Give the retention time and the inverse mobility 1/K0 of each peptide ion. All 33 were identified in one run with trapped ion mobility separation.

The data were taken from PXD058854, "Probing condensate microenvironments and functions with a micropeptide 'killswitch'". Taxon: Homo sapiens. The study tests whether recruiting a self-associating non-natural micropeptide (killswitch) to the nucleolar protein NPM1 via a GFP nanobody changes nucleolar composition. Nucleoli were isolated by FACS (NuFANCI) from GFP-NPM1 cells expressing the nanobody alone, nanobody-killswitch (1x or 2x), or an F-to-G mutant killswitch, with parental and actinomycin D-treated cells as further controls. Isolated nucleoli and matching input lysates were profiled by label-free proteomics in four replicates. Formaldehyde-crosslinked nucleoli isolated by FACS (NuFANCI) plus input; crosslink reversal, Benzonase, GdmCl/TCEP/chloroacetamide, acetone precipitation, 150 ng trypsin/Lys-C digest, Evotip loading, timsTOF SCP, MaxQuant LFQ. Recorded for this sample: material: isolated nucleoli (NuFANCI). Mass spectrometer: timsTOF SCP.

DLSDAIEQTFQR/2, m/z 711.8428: 44.0 min, 1/K0 0.974
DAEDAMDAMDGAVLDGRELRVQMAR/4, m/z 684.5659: 45.1 min, 1/K0 0.922
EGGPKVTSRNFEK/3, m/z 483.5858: 13.3 min, 1/K0 0.797
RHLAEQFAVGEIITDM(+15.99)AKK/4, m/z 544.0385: 42.3 min, 1/K0 0.849
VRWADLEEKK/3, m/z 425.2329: 21.2 min, 1/K0 0.721
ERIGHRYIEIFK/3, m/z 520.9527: 26.8 min, 1/K0 0.809
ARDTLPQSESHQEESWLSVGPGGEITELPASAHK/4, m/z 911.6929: 39.7 min, 1/K0 1.042
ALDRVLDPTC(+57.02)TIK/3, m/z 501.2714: 31.7 min, 1/K0 0.780
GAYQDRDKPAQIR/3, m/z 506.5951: 12.2 min, 1/K0 0.761
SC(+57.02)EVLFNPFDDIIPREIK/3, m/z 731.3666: 56.8 min, 1/K0 0.956
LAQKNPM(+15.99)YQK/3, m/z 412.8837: 11.1 min, 1/K0 0.771
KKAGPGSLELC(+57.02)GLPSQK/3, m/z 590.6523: 26.8 min, 1/K0 0.807
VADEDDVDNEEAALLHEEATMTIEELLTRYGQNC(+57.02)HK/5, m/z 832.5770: 60.1 min, 1/K0 1.001
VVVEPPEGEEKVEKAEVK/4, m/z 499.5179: 22.1 min, 1/K0 0.810
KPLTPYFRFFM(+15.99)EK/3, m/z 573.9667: 40.0 min, 1/K0 0.855
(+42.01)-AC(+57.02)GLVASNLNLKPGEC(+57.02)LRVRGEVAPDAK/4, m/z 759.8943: 40.2 min, 1/K0 0.986
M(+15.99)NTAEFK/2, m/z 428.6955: 18.9 min, 1/K0 0.752
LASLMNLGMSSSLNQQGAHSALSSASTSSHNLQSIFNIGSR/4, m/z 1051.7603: 52.7 min, 1/K0 1.138
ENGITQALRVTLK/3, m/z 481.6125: 37.6 min, 1/K0 0.771
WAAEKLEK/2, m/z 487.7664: 16.9 min, 1/K0 0.844
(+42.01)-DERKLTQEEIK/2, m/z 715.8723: 25.2 min, 1/K0 1.006
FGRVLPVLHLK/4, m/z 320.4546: 36.2 min, 1/K0 0.679
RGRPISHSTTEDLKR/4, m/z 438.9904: 11.0 min, 1/K0 0.754
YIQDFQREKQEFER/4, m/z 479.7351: 24.8 min, 1/K0 0.779
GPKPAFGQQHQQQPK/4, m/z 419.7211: 11.6 min, 1/K0 0.746
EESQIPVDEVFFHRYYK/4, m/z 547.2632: 41.1 min, 1/K0 0.747
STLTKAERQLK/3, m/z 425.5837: 13.9 min, 1/K0 0.738
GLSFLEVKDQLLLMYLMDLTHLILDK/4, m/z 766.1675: 64.7 min, 1/K0 0.968
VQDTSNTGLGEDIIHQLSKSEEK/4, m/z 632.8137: 40.2 min, 1/K0 0.886
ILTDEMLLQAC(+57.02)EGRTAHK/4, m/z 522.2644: 34.2 min, 1/K0 0.770
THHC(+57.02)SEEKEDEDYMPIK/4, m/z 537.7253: 18.5 min, 1/K0 0.829
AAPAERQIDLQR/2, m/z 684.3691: 18.2 min, 1/K0 0.977
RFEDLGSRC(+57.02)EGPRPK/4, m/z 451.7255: 15.3 min, 1/K0 0.756